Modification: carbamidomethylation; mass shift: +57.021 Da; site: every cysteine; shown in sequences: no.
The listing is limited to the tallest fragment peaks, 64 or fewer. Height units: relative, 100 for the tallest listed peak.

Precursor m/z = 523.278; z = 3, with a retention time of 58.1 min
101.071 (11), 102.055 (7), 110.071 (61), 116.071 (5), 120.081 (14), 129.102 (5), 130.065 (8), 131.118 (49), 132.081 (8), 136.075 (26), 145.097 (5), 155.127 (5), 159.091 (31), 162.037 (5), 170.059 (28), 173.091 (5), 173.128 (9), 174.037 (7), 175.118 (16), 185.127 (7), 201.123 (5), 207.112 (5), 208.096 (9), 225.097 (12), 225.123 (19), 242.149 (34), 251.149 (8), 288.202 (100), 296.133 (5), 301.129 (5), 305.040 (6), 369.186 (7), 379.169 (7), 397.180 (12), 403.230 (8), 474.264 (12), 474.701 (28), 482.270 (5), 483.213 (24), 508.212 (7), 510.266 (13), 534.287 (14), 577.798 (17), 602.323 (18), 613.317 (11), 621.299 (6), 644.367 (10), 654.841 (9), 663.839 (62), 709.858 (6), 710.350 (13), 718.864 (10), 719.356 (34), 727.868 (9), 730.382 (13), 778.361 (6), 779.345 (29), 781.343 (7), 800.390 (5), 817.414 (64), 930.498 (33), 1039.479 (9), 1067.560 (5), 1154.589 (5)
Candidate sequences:
- LQTASHLSQQADLR, 99%
PTMs: none; Molecular formula: C65H110N22O23; Monoisotopic mass: 1566.8114 Da; Explained intensity: 61%; Bonds covered: 13 of 13; Protein match: Dolichyl-diphosphooligosaccharide--protein glycosyltransferase subunit 2 (RPN2, P04844); Protein positions: 165-178; Protein's organism: Homo sapiens; Neutral mass: 1566.812 Da
Fragment ions:
101.071 11 Q immonium
102.055 7 n/a
110.071 61 H immonium
116.071 5 n/a
120.081 14 n/a
129.102 5 n/a
130.065 8 n/a
131.118 49 n/a
132.081 8 n/a
136.075 26 n/a
145.097 5 int(TA-CO)
155.127 5 n/a
159.091 31 n/a
162.037 5 n/a
170.059 28 n/a
173.091 5 int(TA)
173.128 9 int(LS-CO)
174.037 7 n/a
175.118 16 y1
185.127 7 n/a
201.123 5 int(LS)
207.112 5 n/a
208.096 9 n/a
225.097 12 int(SH)
225.123 19 b2-NH3
242.149 34 b2
251.149 8 int(HL)
288.202 100 y2
296.133 5 int(ASH)
301.129 5 n/a
305.040 6 n/a
369.186 7 n/a
379.169 7 n/a
397.180 12 int(TASH)
403.230 8 y3
474.264 12 y4
474.701 28 n/a
482.270 5 n/a
483.213 24 n/a
508.212 7 n/a
510.266 13 n/a
534.287 14 y9^2+
577.798 17 y10^2+
602.323 18 y5
613.317 11 y11^2+
621.299 6 b6-NH3
644.367 10 n/a
654.841 9 y12-H2O^2+
663.839 62 y12^2+
709.858 6 n/a
710.350 13 n/a
718.864 10 y13-H2O^2+
719.356 34 y13-NH3^2+
727.868 9 y13^2+
730.382 13 y6
778.361 6 n/a
779.345 29 n/a
781.343 7 n/a
800.390 5 y7-NH3
817.414 64 y7
930.498 33 y8
1039.479 9 n/a
1067.560 5 y9
1154.589 5 y10

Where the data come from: This one is from Homo sapiens. Subcellular fractionation (cytosol, nucleus, chromatin); SILAC light/medium/heavy mixed 1:1:1; methanol/chloroform precipitation; Lys-C/trypsin digestion; peptide fractionation into 12 fractions; EASY nLC-II C18 100 min gradient; Q Exactive top-10 HCD DDA. The sample: material: cultured cells; method: SILAC triplex (light, medium, heavy), Q Exactive HCD DDA; mixed cell types: embryonic stem cells, embryonic stem cell-derived MSC, bone marrow-derived MSC; extract: chromatin-bound protein fraction; fraction: 8. The technique used to fragment the peptides was HCD.